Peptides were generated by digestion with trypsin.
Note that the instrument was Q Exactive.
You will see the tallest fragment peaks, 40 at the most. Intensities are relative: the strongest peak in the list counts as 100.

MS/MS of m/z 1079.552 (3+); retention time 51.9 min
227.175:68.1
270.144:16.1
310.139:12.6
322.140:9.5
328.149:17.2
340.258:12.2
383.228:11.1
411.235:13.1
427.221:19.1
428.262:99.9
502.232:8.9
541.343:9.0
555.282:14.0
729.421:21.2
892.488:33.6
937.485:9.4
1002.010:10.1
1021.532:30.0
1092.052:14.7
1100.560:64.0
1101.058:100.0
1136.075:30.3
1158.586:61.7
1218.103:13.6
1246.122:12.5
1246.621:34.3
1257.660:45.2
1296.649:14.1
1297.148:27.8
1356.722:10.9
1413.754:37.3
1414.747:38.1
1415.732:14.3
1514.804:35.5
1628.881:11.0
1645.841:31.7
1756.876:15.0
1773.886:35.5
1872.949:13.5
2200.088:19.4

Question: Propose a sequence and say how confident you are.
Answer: ILLSSMTGYAPTEVQMTGVVHEYSTIPGVR
Conf.: 0.99
Lower-ranked matches: none

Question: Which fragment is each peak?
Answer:
428.262 → y4
541.343 → y5
729.421 → y7
892.488 → y8
1021.532 → y9
1158.586 → y10
1257.660 → y11
1356.722 → y12
1413.754 → y13
1514.804 → y14
1645.841 → y15
1773.886 → y16
1872.949 → y17
2200.088 → y20
1100.560 → y20²⁺
1136.075 → y21²⁺
1246.122 → y23²⁺
1296.649 → y24²⁺
227.175 → b2
340.258 → b3
411.235 → y4-NH3
1756.876 → y16-NH3
1092.052 → y20-NH3²⁺
270.144 → internal APT
310.139 → internal PTE-H2O
322.140 → internal TGY
328.149 → internal PTE
427.221 → internal PTEV
1101.058 → y20²⁺ M+1
1246.621 → y23²⁺ M+1
1297.148 → y24²⁺ M+1
1414.747 → y13 M+1

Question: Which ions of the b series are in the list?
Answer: b2 and b3.

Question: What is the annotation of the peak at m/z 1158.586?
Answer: The peak at m/z 1158.586 is y10: the last 10 residues (HEYSTIPGVR), charge 1+.